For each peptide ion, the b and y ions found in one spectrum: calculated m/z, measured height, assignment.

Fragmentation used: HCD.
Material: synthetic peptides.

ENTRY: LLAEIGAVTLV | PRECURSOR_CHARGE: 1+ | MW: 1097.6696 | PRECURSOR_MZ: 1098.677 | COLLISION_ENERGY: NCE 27
227.175,0.11 b2
298.213,0.09 b3
427.255,0.72 b4
540.339,0.41 b5
597.361,0.26 b6
668.398,1.00 b7
672.429,0.09 y7
767.466,0.71 b8
868.514,0.54 b9
981.598,0.14 b10

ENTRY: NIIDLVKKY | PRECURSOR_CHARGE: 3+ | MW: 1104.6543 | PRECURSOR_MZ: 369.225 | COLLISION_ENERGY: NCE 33
182.081,0.25 y1
219.639,0.02 y3++
228.134,0.06 b2
269.173,0.09 y4++
310.176,0.78 y2
325.715,0.42 y5++
383.229,1.00 y6++
438.271,0.79 y3
439.771,0.82 y7++
537.340,0.55 y4
650.424,0.36 y5
765.451,0.59 y6
878.535,0.01 y7

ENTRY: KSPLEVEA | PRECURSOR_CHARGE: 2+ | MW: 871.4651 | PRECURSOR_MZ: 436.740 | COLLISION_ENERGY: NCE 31
216.134,0.08 b2
219.098,0.18 y2
278.160,0.05 b5++
313.187,0.03 b3
318.166,0.06 y3
426.271,0.15 b4
555.314,1.00 b5
654.382,0.74 b6
783.425,0.29 b7

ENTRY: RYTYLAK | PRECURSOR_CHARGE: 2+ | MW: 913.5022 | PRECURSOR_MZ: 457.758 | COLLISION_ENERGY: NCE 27
147.113,0.65 y1
218.150,0.50 y2
292.645,0.01 b4++
331.234,0.07 y3
349.187,0.04 b5++
379.708,0.08 y6++
421.219,0.08 b3
584.283,0.51 b4
595.345,0.02 y5
697.367,0.98 b5
758.408,0.03 y6
768.404,1.00 b6

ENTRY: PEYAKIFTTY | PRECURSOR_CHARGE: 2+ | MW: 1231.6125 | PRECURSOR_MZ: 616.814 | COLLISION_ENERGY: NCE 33
182.081,0.52 y1
227.103,1.00 b2
283.129,0.53 y2
384.177,0.03 y3
390.166,0.28 b3
425.229,0.02 b7++
461.203,0.24 b4
475.753,0.03 b8++
503.766,0.03 y8++
526.277,0.03 b9++
531.245,0.04 y4
589.298,0.20 b5
702.382,0.20 b6
772.424,0.12 y6
843.461,0.16 y7
849.451,0.16 b7
950.498,0.11 b8
1006.524,0.32 y8
1051.546,0.06 b9
1135.567,0.14 y9

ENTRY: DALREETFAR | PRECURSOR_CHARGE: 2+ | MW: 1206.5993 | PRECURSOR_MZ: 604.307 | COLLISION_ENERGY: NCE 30
175.119,0.25 y1
187.071,0.05 b2
246.156,0.02 y2
300.155,0.04 b3
393.224,0.02 y3
456.257,0.04 b4
494.272,0.11 y4
511.275,0.03 y8++
546.793,1.00 y9++
585.299,0.02 b5
623.315,0.08 y5
714.342,0.07 b6
752.357,0.14 y6
815.389,0.07 b7
962.458,0.08 b8
1033.495,0.10 b9

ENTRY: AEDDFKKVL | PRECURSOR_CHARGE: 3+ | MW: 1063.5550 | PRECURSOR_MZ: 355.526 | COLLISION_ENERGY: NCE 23
132.102,0.17 y1
201.087,0.25 b2
231.170,0.05 y2
316.114,0.06 b3
317.718,0.79 y5++
359.265,0.09 y3
375.231,0.15 y6++
431.141,0.09 b4
432.745,0.81 y7++
487.360,0.11 y4
497.266,1.00 y8++
634.429,0.06 y5
749.456,0.05 y6
864.483,0.01 y7

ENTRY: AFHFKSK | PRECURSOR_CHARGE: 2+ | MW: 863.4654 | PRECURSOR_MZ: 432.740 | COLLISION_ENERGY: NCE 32
147.113,0.18 y1
219.113,0.08 b2
234.145,0.38 y2
323.687,1.00 y5++
356.172,0.49 b3
362.240,0.28 y3
397.221,0.25 y6++
503.240,0.09 b4
509.308,0.61 y4
631.335,0.04 b5
646.367,0.55 y5
718.367,0.03 b6
793.436,0.04 y6